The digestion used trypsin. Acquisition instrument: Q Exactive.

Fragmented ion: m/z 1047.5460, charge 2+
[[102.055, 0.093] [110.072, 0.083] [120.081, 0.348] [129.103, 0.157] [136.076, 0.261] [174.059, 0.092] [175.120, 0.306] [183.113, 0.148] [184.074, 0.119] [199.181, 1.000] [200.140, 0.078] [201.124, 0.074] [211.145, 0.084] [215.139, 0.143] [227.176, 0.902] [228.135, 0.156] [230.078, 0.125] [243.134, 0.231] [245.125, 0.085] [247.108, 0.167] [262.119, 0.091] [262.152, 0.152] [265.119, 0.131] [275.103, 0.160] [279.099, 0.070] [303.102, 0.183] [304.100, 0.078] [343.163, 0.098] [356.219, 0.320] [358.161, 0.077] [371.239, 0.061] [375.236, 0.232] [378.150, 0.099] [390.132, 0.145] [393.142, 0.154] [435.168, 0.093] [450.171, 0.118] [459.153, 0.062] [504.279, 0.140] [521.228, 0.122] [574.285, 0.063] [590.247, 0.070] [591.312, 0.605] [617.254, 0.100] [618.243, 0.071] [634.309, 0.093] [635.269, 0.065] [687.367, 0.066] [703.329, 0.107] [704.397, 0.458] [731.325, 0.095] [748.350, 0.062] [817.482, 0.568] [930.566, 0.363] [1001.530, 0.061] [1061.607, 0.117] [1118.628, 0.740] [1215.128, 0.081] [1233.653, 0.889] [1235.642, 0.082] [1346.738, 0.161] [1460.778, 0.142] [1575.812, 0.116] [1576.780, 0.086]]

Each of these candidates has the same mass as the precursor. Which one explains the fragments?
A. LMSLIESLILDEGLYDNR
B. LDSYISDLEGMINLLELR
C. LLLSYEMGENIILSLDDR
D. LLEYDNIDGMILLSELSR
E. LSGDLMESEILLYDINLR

Best fit: D
How many b and y ions does each candidate match? 2 for A, 1 for B, 2 for C, 18 for D and 2 for E.

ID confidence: 99%
Marked peaks: 102.055 (immonium E) | 136.076 (immonium Y) | 175.120 (y1) | 183.113 (internal LS-H2O) | 199.181 (a2) | 200.140 (internal NI-CO) | 201.124 (internal LS) | 215.139 (internal LE-CO) | 227.176 (b2) | 228.135 (internal NI) | 230.078 (internal DN) | 243.134 (internal LE) | 245.125 (y2-NH3) | 262.152 (y2) | 279.099 (internal YD) | 343.163 (internal DNI) | 356.219 (b3) | 375.236 (y3) | 393.142 (internal YDN) | 504.279 (y4) | 521.228 (internal LEYD) | 574.285 (y5-NH3) | 591.312 (y5) | 634.309 (b5) | 687.367 (y6-NH3) | 704.397 (y6) | 731.325 (b6-NH3) | 748.350 (b6) | 817.482 (y7) | 930.566 (y8) | 1061.607 (y9) | 1118.628 (y10) | 1233.653 (y11) | 1346.738 (y12) | 1460.778 (y13) | 1575.812 (y14)